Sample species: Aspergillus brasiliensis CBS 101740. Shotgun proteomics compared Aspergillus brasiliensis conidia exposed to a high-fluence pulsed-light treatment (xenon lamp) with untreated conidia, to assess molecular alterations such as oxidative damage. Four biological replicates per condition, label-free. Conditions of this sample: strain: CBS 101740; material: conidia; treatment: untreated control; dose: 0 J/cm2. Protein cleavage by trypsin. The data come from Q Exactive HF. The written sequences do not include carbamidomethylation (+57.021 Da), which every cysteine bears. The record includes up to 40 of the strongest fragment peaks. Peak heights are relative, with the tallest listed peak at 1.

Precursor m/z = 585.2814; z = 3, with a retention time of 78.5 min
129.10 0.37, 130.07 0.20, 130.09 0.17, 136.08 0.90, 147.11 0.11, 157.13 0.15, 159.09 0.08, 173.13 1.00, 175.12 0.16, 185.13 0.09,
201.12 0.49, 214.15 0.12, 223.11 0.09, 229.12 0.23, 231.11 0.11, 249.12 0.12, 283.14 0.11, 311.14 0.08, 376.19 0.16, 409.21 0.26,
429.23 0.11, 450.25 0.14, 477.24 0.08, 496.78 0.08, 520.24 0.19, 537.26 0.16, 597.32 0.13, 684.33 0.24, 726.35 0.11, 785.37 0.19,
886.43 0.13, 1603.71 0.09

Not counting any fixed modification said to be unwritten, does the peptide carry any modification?
None.

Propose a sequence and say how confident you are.
TVVEFYETTFQFDK
Confidence: 99%

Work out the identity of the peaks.
y1 (147.11); y3 (409.21); y4 (537.26); y5 (684.33); y6 (785.37); y7 (886.43); b2 (201.12); b4 (429.23); y1-H2O (129.10); y1-NH3 (130.09); y4-NH3 (520.24); a2 (173.13); VE internal (229.12); TF-H2O internal (231.11); TF internal (249.12); FY-CO internal (283.14); FY internal (311.14); VEF internal (376.19); immonium Y (136.08)

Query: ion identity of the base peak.
The ion a2 gives the peak at m/z 173.13; it corresponds to the first 2 residues (TV), charge 1+, minus CO.

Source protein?
Nephrocystin 3-like N-terminal domain-containing protein (ASPBRDRAFT_162737, A0A1L9U5M6), residues 1202 to 1215.

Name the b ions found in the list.
b2 and b4.